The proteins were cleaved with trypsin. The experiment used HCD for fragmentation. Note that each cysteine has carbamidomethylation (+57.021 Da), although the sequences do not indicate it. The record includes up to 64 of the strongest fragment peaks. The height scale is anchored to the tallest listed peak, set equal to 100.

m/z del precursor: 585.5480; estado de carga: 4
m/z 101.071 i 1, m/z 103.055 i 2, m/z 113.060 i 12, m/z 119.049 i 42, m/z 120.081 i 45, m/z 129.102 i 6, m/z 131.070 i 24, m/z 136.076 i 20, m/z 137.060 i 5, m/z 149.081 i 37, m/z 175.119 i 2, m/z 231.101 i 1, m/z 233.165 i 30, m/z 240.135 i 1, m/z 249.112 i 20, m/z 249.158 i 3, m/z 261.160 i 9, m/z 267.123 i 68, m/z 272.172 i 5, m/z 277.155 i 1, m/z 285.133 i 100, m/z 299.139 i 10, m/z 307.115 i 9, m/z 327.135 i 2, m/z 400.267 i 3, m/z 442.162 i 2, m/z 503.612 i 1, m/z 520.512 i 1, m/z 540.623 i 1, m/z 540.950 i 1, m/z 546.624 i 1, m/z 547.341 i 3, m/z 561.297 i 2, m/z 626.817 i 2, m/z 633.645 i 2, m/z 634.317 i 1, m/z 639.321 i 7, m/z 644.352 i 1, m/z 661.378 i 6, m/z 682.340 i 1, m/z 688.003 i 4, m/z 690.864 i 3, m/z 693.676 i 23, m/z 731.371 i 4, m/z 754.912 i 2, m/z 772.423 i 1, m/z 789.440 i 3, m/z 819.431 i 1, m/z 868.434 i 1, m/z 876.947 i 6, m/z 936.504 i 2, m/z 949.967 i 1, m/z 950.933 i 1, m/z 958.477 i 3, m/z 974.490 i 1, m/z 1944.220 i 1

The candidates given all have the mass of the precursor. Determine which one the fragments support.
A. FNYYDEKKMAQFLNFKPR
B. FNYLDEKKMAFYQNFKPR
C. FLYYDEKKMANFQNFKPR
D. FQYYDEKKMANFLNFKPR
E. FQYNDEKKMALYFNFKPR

C.

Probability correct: 0.99
Peak identities: 120.081 imm(F) | 233.165 a2 | 693.676 y16+++ | 136.076 imm(Y) | 261.160 b2 | 639.321 y15+++ | 661.378 y5 | 876.947 y14++ | 272.172 y2 | 731.371 y17+++ | 690.864 y11++ | 958.477 y15++ | 400.267 y3 | 547.341 y4 | 789.440 y6 | 754.912 y12++ | 626.817 y10++ | 442.162 int YYD | 561.297 y9++ | 175.119 y1 | 936.504 y7 | 819.431 y13++ | 868.434 y14-NH3++ | 520.512 y16++++ | 644.352 y5-NH3 | 546.624 y13+++ | 949.967 y15-NH3++ | 101.071 imm(Q) | 503.612 y12+++